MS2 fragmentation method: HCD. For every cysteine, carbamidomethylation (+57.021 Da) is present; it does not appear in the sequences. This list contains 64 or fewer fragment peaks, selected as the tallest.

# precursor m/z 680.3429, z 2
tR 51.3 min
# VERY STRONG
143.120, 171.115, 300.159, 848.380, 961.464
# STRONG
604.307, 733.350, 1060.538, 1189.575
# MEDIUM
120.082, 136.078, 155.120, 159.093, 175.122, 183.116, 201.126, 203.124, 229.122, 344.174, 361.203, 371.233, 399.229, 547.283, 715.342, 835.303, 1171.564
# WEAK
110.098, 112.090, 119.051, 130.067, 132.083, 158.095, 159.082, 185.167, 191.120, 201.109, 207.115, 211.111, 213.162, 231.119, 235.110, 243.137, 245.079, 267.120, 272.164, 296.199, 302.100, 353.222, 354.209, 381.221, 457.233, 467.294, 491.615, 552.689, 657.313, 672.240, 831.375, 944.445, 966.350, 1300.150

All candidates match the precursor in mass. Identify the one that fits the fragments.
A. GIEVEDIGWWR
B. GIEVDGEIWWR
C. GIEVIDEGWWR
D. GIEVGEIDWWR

It is C, GIEVIDEGWWR. Matched b and y ion counts: 10 for A, 9 for B, 12 for C and 9 for D.

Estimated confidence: 99%
Peaks accounted for: 112.090 (immonium R-NH3), 143.120 (a2+), 158.095 (y1-NH3+), 159.093 (immonium W), 171.115 (b2+), 175.122 (y1+), 185.167 (internal-VI-CO), 201.126 (internal-EV-CO), 211.111 (internal-EV-H2O), 213.162 (internal-VI), 229.122 (internal-EV), 243.137 (internal-IE), 245.079 (internal-DE), 272.164 (a3+), 300.159 (b3+), 302.100 (internal-DEG), 344.174 (y2-NH3+), 361.203 (y2+), 371.233 (a4+), 381.221 (b4-H2O+), 399.229 (b4+), 457.233 (internal-EVID), 547.283 (y3+), 604.307 (y4+), 715.342 (y5-H2O+), 733.350 (y5+), 848.380 (y6+), 944.445 (y7-NH3+), 961.464 (y7+), 1060.538 (y8+), 1171.564 (y9-H2O+), 1189.575 (y9+)